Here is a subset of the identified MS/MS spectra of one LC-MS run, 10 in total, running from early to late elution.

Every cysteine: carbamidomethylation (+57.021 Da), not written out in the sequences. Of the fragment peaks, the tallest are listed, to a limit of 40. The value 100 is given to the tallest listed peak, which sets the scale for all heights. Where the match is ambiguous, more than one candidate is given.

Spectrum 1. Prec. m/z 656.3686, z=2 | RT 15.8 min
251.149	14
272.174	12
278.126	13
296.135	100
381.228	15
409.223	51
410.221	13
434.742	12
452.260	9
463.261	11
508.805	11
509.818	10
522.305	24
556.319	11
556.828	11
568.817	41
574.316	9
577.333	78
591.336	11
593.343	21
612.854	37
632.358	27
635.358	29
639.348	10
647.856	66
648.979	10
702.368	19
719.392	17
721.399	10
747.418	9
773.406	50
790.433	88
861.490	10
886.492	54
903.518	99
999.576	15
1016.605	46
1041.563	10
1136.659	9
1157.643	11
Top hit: SAHLIAQYRPR (99%)
PTMs: none | Chemical formula: C58H94N20O15 | Error: +1.4 ppm | Share of listed intensity explained: 83% | Backbone bonds with an ion: 8 of 10 | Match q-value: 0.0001 | Residues whose order the peaks leave open: Y8-R9, P10-R11
Ion assignments: {"251.15": "int(HL)", "272.17": "y2", "278.13": "b3-H2O", "296.14": "b3", "381.23": "a4", "409.22": "b4", "452.26": "y7^2", "508.81": "y8^2", "522.31": "b5", "568.82": "y9-NH3^2", "574.32": "y4-NH3", "577.33": "y9^2", "591.34": "y4", "593.34": "b6", "612.85": "y10^2", "647.86": "p-NH3^2", "702.37": "y5-NH3", "719.39": "y5", "721.40": "b7", "773.41": "y6-NH3", "790.43": "y6", "886.49": "y7-NH3", "903.52": "y7", "999.58": "y8-NH3", "1016.61": "y8"}

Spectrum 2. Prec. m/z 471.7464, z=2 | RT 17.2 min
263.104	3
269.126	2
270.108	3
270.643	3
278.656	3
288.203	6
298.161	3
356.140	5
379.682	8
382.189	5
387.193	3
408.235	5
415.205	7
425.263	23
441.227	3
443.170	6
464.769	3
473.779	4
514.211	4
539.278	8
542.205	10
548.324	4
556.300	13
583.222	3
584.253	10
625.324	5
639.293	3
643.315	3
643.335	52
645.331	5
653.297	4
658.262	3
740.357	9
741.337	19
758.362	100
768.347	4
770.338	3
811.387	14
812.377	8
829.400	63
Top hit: LADSMHLR (99%)
PTMs: none | Chemical formula: C39H67N13O12S | Error: +3.1 ppm | Share of listed intensity explained: 81% | Backbone bonds with an ion: 6 of 7 | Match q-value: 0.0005 | Residues whose order the peaks leave open: L7-R8
Ion assignments: {"278.66": "y4^2", "288.20": "y2", "356.14": "int(SMH)", "379.68": "y6^2", "382.19": "int(MHL)", "387.19": "b4", "408.24": "y3-NH3", "415.21": "y7^2", "425.26": "y3", "539.28": "y4-NH3", "556.30": "y4", "625.32": "y5-H2O", "643.34": "y5", "740.36": "y6-H2O", "741.34": "y6-NH3", "758.36": "y6", "811.39": "y7-H2O", "812.38": "y7-NH3", "829.40": "y7"}

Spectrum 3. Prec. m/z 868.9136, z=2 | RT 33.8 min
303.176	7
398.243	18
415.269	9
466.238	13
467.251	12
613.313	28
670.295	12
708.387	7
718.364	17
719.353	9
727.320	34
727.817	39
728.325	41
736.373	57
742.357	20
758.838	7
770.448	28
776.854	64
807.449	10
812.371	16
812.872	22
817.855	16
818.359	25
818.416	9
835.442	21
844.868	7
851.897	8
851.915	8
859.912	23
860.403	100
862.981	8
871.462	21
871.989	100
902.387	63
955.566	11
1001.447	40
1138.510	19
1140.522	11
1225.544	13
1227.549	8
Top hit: IAVNNSHVCEFYQR (99%)
PTMs: only the fixed ones | Chemical formula: C75H113N23O23S | Error: +1.5 ppm | Share of listed intensity explained: 71% | Backbone bonds with an ion: 12 of 13 | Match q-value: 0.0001 | Protein: Galectin (XAT740_LOCUS25078, A0A814YDR5) | Residues whose order the peaks leave open: Q13-R14
Ion assignments: {"303.18": "y2", "398.24": "b4", "466.24": "y3", "613.31": "y4", "670.30": "y10^2", "718.36": "b7-H2O", "719.35": "b7-NH3", "727.32": "y11^2", "727.82": "y11^2+i", "728.33": "y11^2+2i", "736.37": "b7", "742.36": "y5", "776.85": "y12^2", "807.45": "a8", "812.37": "y13^2", "812.87": "y13^2+i", "818.42": "b8-NH3", "835.44": "b8", "859.91": "p-H2O^2", "860.40": "p-NH3^2", "902.39": "y6", "1001.45": "y7", "1138.51": "y8", "1225.54": "y9"}

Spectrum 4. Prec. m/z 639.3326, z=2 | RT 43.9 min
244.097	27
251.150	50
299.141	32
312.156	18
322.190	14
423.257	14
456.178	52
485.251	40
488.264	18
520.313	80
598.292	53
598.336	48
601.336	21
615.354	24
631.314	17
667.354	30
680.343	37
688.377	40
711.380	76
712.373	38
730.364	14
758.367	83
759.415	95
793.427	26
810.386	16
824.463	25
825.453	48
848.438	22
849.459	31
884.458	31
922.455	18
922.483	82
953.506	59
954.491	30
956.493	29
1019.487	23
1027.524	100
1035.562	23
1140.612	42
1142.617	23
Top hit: HLAYLCPYLK (90%)
PTMs: only the fixed ones | Chemical formula: C61H92N14O14S | Error: -10.3 ppm | Share of listed intensity explained: 36% | Backbone bonds with an ion: 7 of 9 | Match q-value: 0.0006 | Residues whose order the peaks leave open: Y8-K10
Ion assignments: {"251.15": "b2", "322.19": "b3", "423.26": "y3", "485.25": "b4", "520.31": "y4", "598.34": "b5", "680.34": "y5", "758.37": "b6", "793.43": "y6", "956.49": "y7", "1027.52": "y8", "1140.61": "y9"}

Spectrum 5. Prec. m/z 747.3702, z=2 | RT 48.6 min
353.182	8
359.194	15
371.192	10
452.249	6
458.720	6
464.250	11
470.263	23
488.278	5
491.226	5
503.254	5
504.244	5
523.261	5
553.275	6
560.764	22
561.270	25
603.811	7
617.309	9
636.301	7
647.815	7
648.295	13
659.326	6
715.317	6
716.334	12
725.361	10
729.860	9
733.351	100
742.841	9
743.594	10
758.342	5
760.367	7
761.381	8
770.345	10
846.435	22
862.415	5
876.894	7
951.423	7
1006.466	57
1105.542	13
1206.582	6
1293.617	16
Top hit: SISTVCIPNYPDK (99%)
PTMs: only the fixed ones | Chemical formula: C65H104N16O22S | Error: +1.8 ppm | Share of listed intensity explained: 61% | Backbone bonds with an ion: 8 of 12 | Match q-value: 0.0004 | Residues whose order the peaks leave open: S1-I2, N9-Y10, P11-K13
Ion assignments: {"359.19": "y3", "371.19": "b4-H2O", "470.26": "b5-H2O", "488.28": "b5", "504.24": "y4-H2O", "553.28": "y9^2", "636.30": "y5", "648.30": "b6", "716.33": "y6-NH3", "733.35": "y6", "761.38": "b7", "846.44": "y7", "1006.47": "y8", "1105.54": "y9", "1206.58": "y10", "1293.62": "y11"}

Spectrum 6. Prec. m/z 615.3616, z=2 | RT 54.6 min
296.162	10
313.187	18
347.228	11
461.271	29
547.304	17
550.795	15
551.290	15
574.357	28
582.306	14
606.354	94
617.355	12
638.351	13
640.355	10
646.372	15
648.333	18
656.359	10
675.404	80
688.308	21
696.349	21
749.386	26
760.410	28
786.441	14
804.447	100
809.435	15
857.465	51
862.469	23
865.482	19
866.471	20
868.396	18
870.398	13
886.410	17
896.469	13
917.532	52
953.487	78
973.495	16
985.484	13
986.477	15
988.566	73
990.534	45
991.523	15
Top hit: QLALETINLSK (99%)
PTMs: none | Chemical formula: C54H96N14O18 | Error: +4.8 ppm | Share of listed intensity explained: 49% | Backbone bonds with an ion: 7 of 10 | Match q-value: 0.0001 | Residues whose order the peaks leave open: Q1-L2, L9-K11
Ion assignments: {"296.16": "b3-NH3", "313.19": "b3", "347.23": "y3", "461.27": "y4", "574.36": "y5", "606.35": "p-H2O^2", "638.35": "b6-H2O", "656.36": "b6", "675.40": "y6", "786.44": "y7-H2O", "804.45": "y7", "865.48": "b8-H2O", "917.53": "y8", "988.57": "y9"}

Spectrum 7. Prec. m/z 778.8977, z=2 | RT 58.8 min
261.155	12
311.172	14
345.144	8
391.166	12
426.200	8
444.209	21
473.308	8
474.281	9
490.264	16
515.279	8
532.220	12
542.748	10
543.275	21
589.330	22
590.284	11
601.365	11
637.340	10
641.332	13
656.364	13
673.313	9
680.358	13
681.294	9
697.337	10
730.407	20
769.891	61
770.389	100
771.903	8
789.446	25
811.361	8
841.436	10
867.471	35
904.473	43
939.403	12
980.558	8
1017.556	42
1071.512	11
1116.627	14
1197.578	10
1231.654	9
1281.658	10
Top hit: QFDWLHEQLVNK (99%)
PTMs: none | Chemical formula: C72H105N19O20 | Error: +1.6 ppm | Share of listed intensity explained: 49% | Backbone bonds with an ion: 9 of 11 | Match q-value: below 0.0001 | Residues whose order the peaks leave open: Q1-F2, N11-K12
Ion assignments: {"261.16": "y2", "391.17": "b3", "473.31": "y4", "542.75": "b8^2", "590.28": "b9-H2O^2", "601.37": "y5", "641.33": "y10^2", "697.34": "b11-NH3^2", "730.41": "y6", "769.89": "p-H2O^2", "770.39": "p-NH3^2", "867.47": "y7", "939.40": "b7-NH3", "980.56": "y8", "1197.58": "b9", "1281.66": "y10"}

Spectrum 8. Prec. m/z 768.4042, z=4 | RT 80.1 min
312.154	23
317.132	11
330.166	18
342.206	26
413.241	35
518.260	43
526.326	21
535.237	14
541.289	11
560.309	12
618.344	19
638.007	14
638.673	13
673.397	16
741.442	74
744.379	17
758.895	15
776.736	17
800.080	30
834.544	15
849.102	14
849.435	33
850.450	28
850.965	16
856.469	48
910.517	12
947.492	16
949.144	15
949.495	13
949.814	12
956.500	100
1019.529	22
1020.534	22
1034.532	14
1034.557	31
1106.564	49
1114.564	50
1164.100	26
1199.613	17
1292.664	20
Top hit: LLDAIFAVCGVPDSHFRPISSAVDKLDK (90%)
PTMs: only the fixed ones | Chemical formula: C138H220N36O41S | Error: -2.6 ppm | Share of listed intensity explained: 51% | Backbone bonds with an ion: 10 of 27 | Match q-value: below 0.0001 | Residues whose order the peaks leave open: L1-D3, G10-V11, P12-D13, S14-V23, D24-K28
Ion assignments: {"312.15": "int(VPD)", "317.13": "int(VCG)", "342.21": "b3", "413.24": "b4", "526.33": "b5", "618.34": "y5", "638.01": "y17^3", "673.40": "b6", "800.08": "y22^3", "849.10": "y23^3", "849.44": "y23^3+i", "850.45": "y15^2", "947.49": "y17-H2O^2", "956.50": "y17^2", "1034.56": "y19^2", "1114.56": "y20^2", "1164.10": "y21^2", "1199.61": "y22^2"}

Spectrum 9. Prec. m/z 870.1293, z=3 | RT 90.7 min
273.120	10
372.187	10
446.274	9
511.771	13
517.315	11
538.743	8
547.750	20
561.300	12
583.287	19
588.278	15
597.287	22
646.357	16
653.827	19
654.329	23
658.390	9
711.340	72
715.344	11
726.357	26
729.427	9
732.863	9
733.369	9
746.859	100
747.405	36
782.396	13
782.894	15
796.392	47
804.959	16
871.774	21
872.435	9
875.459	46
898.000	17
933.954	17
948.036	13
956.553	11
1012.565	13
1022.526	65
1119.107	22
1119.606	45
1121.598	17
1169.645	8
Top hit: SNAVSQQVWPWILQEIRPTLDK (90%)
PTMs: none | Chemical formula: C119H186N32O34 | Error: -5.7 ppm | Share of listed intensity explained: 21% | Backbone bonds with an ion: 6 of 21 | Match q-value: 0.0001 | Protein: Cytochrome c oxidase subunit 5A, mitochondrial (B3G4T6) | Residues whose order the peaks leave open: S1-A3, S5-Q7, P10-I16, R17-K22
Ion assignments: {"273.12": "b3", "372.19": "b4", "715.34": "b7", "729.43": "y6", "796.39": "b8-H2O", "804.96": "y13^2", "898.00": "y14^2", "1119.11": "y18^2", "1119.61": "y18^2+i"}

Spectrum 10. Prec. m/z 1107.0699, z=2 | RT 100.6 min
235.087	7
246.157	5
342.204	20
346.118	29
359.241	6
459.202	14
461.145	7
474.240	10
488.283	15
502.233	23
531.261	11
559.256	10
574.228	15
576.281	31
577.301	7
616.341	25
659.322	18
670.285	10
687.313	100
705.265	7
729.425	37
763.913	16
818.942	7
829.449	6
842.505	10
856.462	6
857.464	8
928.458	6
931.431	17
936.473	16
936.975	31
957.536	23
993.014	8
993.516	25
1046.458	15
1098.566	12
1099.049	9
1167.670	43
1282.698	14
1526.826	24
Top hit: DIICGQPFDPIDILQEIAR (99%)
PTMs: only the fixed ones | Chemical formula: C98H157N25O31S | Error: +2.5 ppm | Share of listed intensity explained: 82% | Backbone bonds with an ion: 14 of 18 | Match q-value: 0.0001 | Residues whose order the peaks leave open: D1-I2, P7-F8, P10-I11, A18-R19
Ion assignments: {"246.16": "y2", "342.20": "b3", "346.12": "int(CGQ)", "359.24": "y3", "459.20": "int(ICGQ)", "474.24": "a4", "488.28": "y4", "502.23": "b4", "531.26": "a5", "559.26": "b5", "616.34": "y5", "659.32": "a6", "670.29": "b6-NH3", "687.31": "b6", "729.43": "y6", "763.91": "y13^2", "818.94": "y14-H2O^2", "842.51": "y7", "856.46": "y15^2", "931.43": "b8", "936.47": "y16^2", "936.98": "y16^2+i", "957.54": "y8", "993.01": "y17^2", "1046.46": "b9", "1098.57": "p-NH3^2", "1167.67": "y10", "1282.70": "y11", "1526.83": "y13"}

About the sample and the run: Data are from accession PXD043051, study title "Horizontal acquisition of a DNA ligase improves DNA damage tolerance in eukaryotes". Sample source (organism): Adineta vaga. Conditions of this sample: material: whole animal soluble protein extract. Protein digestion was performed with trypsin. Instrument | timsTOF Pro.